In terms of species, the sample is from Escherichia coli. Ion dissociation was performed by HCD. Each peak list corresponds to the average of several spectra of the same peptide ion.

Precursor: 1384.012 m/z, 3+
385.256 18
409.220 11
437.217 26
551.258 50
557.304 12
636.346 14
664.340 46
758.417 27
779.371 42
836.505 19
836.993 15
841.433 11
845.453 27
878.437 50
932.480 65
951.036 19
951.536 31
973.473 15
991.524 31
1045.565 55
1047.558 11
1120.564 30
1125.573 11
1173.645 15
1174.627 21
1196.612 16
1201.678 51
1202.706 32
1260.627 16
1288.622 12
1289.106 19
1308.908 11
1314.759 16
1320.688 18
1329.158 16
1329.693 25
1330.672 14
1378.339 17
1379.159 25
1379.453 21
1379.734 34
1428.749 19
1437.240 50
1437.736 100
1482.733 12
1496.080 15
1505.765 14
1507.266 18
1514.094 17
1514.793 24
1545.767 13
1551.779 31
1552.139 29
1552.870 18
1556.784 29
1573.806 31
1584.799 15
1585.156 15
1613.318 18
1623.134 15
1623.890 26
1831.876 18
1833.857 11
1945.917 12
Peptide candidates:
- C[Carbamidomethyl]LVPFGLHHIWN[Deamidated]VPFQMQIGEYTNAAGQVFHGDIPR (confidence 0.40)
- C[Carbamidomethyl]LVPFGLHHIWNVPFQMQIGEYTN[Deamidated]AAGQVFHGDIPR (confidence 0.25)
- C[Carbamidomethyl]LVPFGLHHIWNVPFQMQ[Deamidated]IGEYTNAAGQVFHGDIPR (confidence 0.20)
Taxon: Escherichia coli
Peak labels under the best match: 1556.784: b13-H2O; 1174.627: b10; 1289.106: y23^2 M+1; 385.256: y3; 1831.876: y17; 1378.339: prec-NH3^3; 1329.158: y24-H2O^2; 1196.612: y11; 1330.672: y35^3; 1288.622: y23^2; 1482.733: y14; 557.304: y5; 841.433: y7; 1125.573: y10